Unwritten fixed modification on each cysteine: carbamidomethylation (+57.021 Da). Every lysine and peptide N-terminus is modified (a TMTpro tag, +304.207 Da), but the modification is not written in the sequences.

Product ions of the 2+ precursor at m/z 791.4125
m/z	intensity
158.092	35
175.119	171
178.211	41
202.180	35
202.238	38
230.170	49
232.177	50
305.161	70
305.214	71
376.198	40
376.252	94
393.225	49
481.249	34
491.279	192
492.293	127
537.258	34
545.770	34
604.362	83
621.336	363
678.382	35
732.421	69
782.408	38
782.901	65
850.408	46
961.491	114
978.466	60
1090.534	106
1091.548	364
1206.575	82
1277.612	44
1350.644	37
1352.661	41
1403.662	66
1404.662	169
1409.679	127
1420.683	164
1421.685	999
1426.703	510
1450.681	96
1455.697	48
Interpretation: ADLQNDEVAFR
Reliability: 0.99
Modifications: only the fixed ones
Elemental formula: C62[13C]7H109N17[15N]2O23
Theoretical neutral mass: 1580.8119 Da
Error: -0.9 ppm
Share of listed intensity explained: 46%
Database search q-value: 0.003
Neutral mass: 1580.810 Da
Specificity: one end was not made by the enzyme
Order taken from the database: N5-D6, A9-F10
Labelled peaks:
158.092	35	y1-NH3
175.119	171	y1
178.211	41	unknown
202.180	35	unknown
202.238	38	unknown
230.170	49	unknown
232.177	50	unknown
305.161	70	y2-NH3
305.214	71	whole tag
376.198	40	y3-NH3
376.252	94	b1
393.225	49	y3
481.249	34	unknown
491.279	192	b2
492.293	127	y4
537.258	34	unknown
545.770	34	unknown
604.362	83	b3
621.336	363	y5
678.382	35	unknown
732.421	69	b4
782.408	38	p-H2O²⁺
782.901	65	p-NH3²⁺
850.408	46	y7
961.491	114	b6
978.466	60	y8
1090.534	106	b7
1091.548	364	y9
1206.575	82	y10
1277.612	44	unknown
1350.644	37	unknown
1352.661	41	unknown
1403.662	66	unknown
1404.662	169	unknown
1409.679	127	unknown
1420.683	164	unknown
1421.685	999	unknown
1426.703	510	unknown
1450.681	96	unknown
1455.697	48	unknown

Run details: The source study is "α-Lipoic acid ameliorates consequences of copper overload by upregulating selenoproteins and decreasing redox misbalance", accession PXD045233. Species sampled: Mus musculus. Experimental condition: strain: 3T3-L1; material: preadipocytes; method: TMTpro labelling, no fractionation. The proteins were cleaved with trypsin. Tandem mass spectra were obtained by HCD.